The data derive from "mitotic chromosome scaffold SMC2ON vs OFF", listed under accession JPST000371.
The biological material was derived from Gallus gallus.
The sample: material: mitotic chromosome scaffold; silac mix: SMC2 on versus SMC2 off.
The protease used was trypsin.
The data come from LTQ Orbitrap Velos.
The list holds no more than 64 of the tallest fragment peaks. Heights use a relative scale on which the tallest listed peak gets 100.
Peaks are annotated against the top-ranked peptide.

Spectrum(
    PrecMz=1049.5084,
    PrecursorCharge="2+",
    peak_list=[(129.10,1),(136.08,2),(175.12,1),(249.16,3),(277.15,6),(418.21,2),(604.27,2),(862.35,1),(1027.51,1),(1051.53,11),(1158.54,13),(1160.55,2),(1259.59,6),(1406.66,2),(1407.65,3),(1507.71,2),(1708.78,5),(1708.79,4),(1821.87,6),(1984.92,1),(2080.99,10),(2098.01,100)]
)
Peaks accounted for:
| m/z | ion |
|---|---|
| 175.12 | y1 |
| 418.21 | y4 |
| 604.27 | y6 |
| 862.35 | y8 |
| 1158.54 | y11 |
| 1259.59 | y12 |
| 1406.66 | y13 |
| 1507.71 | y14 |
| 1708.78 | y16 |
| 1821.87 | y17 |
| 1984.92 | y18 |
| 277.15 | b2 |
| 249.16 | a2 |
| 2098.01 | prec |
| 136.08 | imm Y |
| 1407.65 | y13 M+1 |
Plausible peptides:
  IYISNTFTPAKEEGEGGER (prob. 0.99)
Chemical formula: C91H140N24O33
Theoretical neutral mass: 2097.0015 Da
Precursor error: +0.4 ppm
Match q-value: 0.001
Neutral mass: 2097.002 Da
Order not shown by the fragments: S4-N5, P9-K11, G14-E15, G16-E18